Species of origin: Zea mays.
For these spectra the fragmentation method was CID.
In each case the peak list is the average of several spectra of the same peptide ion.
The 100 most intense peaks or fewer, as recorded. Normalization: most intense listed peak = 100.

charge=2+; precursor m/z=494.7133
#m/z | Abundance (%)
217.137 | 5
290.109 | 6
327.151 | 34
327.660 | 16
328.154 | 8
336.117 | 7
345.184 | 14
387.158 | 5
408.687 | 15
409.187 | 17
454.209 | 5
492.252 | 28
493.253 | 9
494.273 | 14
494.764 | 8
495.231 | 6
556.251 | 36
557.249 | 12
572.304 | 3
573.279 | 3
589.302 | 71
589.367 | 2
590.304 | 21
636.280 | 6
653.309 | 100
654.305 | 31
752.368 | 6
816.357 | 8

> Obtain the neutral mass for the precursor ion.
Using (m/z − 1.00728) × 2, the mass is 987.412 Da.

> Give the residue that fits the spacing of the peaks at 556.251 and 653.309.
They sit 97.058 apart, and that matches proline (P) (residue mass 97.053).

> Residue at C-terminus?
The residue is arginine (R).

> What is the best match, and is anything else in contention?
GDYPFSM(+15.99)R - 99%

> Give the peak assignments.
y5^2+ at 327.151 | b3 at 336.117 | y3-CH4SO at 345.184 | y6^2+ at 408.687 | y3 at 409.187 | y4-CH4SO at 492.252 | y4-CH4SO isotope at 493.253 | y4 at 556.251 | y4 isotope at 557.249 | y5-CH4SO at 589.302 | y5-CH4SO isotope at 590.304 | y5-NH3 at 636.280 | y5 at 653.309 | y5 isotope at 654.305 | y6-CH4SO at 752.368 | y6 at 816.357

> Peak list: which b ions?
b3.

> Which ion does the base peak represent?
m/z 653.309 is due to y5, that is, the last 5 residues (PFSMR), charge 1+.

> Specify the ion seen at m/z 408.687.
m/z 408.687 is due to y6^2+, that is, the last 6 residues (YPFSMR), charge 2+.

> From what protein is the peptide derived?
4-hydroxy-7-methoxy-3-oxo-3,4-dihydro-2H-1,4-benzoxazin-2-yl glucoside beta-D-glucosidase 1, chloroplastic (GLU1, P49235), residues 350 to 357; it is shared, with other genes numbering 1.